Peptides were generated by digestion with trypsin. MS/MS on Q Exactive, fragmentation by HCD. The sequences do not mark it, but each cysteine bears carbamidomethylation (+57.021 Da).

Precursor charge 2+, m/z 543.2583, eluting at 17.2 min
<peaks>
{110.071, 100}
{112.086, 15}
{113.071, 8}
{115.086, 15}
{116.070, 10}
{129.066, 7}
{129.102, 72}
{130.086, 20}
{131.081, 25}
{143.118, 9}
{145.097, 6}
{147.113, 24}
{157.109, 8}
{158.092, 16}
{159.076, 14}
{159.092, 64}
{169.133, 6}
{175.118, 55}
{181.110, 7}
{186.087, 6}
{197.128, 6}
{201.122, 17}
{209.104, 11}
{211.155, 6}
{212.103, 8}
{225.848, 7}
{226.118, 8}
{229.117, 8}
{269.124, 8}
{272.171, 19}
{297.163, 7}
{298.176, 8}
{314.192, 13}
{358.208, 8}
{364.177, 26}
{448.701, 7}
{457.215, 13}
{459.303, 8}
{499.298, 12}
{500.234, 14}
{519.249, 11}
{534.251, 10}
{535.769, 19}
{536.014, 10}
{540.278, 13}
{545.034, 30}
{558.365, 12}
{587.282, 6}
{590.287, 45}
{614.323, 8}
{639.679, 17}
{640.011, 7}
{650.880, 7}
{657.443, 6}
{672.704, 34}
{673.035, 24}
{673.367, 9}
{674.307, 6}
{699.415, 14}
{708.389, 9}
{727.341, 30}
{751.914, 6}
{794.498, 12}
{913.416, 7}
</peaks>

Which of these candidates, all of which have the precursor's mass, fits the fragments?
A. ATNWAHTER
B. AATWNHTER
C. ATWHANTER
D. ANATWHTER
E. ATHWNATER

Choice C, ATWHANTER. Matched b and y ions per candidate: 3 for A, 1 for B, 7 for C, 2 for D and 4 for E.

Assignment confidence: 99%
Labelled peaks:
m/z 110.071: H immonium
m/z 112.086: R-NH3 immonium
m/z 145.097: a2
m/z 157.109: y1-H2O
m/z 158.092: y1-NH3
m/z 159.092: W immonium
m/z 175.118: y1
m/z 364.177: y6 2+
m/z 448.701: y7-NH3 2+
m/z 457.215: y7 2+
m/z 519.249: y4
m/z 534.251: precursor-H2O 2+
m/z 590.287: y5
m/z 727.341: y6
m/z 913.416: y7